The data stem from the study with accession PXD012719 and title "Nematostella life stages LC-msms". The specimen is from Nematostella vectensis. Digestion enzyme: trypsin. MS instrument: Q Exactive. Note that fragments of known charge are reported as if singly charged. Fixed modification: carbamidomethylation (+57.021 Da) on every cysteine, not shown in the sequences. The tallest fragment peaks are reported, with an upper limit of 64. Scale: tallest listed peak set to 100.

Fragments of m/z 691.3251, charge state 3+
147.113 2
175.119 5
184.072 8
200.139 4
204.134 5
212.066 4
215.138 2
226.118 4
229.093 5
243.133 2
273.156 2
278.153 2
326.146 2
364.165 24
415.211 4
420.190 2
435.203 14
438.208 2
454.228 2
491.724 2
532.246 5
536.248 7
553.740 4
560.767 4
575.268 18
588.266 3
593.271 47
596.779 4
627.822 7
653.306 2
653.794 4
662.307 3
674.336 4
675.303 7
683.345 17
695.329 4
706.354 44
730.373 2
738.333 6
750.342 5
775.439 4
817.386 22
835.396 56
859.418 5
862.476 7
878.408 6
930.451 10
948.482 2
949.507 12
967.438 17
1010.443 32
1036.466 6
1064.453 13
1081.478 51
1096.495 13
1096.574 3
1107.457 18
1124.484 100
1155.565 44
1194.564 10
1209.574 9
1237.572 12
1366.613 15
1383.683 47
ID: (+43.01)-TGVHHYTGNNIELGTACGK
Confidence: 90%
Other possibilities: n/a
Elemental formula: C86H134N28O30S; Bonds covered: 14 of 18; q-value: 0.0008; Source protein: Large ribosomal subunit protein eL30 (NEMVEDRAFT_v1g180772, A7RQD8); Precursor neutral mass: 2070.953 Da; Order not shown by the fragments: T1-H4, G8-N9
Matched peaks: 147.113 -> y1 | 184.072 -> b2-H2O | 204.134 -> y2 | 215.138 -> internal IE-CO | 229.093 -> internal NN | 243.133 -> internal IE | 273.156 -> a3 | 364.165 -> y3 | 420.190 -> b7(2+) | 435.203 -> y4 | 438.208 -> b4 | 536.248 -> y5 | 553.740 -> b10-H2O(2+) | 575.268 -> b5 | 593.271 -> y6 | 675.303 -> b12-NH3(2+) | 706.354 -> y7 | 738.333 -> b6 | 817.386 -> y8-H2O | 835.396 -> y8 | 948.482 -> y9 | 1010.443 -> b9 | 1096.495 -> a10 | 1107.457 -> b10-NH3 | 1124.484 -> b10 | 1209.574 -> a11 | 1237.572 -> b11 | 1366.613 -> b12